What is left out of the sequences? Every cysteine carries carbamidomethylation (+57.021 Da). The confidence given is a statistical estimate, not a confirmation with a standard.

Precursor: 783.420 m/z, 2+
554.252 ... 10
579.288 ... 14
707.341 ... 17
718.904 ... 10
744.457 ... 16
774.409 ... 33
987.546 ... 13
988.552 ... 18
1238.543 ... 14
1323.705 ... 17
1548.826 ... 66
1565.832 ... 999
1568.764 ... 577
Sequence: ELQAHGADELLK(hib)R
Estimated probability: 0.40
Other contenders: something else 0.60
Measured neutral mass: 1564.825 Da
Peak labels: {"744.46": "y5+", "987.55": "y8+", "1323.71": "y11+", "718.90": "y12++", "579.29": "b5+", "707.34": "b7+", "774.41": "parent-H2O++", "1565.83": "parent+"}

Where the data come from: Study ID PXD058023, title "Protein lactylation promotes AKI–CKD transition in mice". Sample organism: Mus musculus. Sample conditions: material: kidney. The protease used was trypsin. The instrument was timsTOF Pro. Where isotope peaks gave a fragment's charge, it was converted to its singly charged m/z.